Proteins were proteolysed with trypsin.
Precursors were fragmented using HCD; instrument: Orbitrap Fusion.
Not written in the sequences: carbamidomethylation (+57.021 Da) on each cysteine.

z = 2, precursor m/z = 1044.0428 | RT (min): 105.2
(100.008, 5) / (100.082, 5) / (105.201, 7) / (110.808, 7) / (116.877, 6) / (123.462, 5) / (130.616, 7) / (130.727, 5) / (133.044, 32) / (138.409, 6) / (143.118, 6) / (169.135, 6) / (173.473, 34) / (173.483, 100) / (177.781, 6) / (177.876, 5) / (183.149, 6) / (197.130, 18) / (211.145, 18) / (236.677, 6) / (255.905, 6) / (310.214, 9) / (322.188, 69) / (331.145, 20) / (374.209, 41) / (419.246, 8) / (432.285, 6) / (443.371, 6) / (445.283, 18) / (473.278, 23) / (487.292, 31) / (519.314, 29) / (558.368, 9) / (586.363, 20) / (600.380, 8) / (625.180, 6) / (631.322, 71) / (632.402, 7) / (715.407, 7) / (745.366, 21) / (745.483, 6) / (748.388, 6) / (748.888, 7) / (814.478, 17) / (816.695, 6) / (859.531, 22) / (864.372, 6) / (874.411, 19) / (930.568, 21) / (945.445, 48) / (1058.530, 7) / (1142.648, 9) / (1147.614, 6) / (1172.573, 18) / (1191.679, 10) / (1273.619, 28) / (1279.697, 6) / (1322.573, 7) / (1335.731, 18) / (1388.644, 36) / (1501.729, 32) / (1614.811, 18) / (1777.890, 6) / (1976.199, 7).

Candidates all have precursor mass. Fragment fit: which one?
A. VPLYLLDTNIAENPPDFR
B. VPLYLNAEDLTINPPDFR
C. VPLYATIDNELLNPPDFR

Candidate A.

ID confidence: 99%
Explained peaks:
| m/z | ion |
|---|---|
| 169.14 | a2 |
| 183.15 | internal-PL-CO |
| 197.13 | b2 |
| 211.15 | internal-PL |
| 310.21 | b3 |
| 322.19 | y2 |
| 374.21 | internal-PLY |
| 445.28 | a4 |
| 473.28 | b4 |
| 487.29 | internal-PLYL |
| 558.37 | a5 |
| 586.36 | b5 |
| 600.38 | internal-PLYLL |
| 631.32 | y5 |
| 715.41 | internal-PLYLLD |
| 745.37 | y6 |
| 814.48 | b7 |
| 874.41 | y7 |
| 945.45 | y8 |
| 1058.53 | y9 |
| 1142.65 | b10 |
| 1172.57 | y10 |
| 1273.62 | y11 |
| 1388.64 | y12 |
| 1501.73 | y13 |
| 1614.81 | y14 |
| 1777.89 | y15 |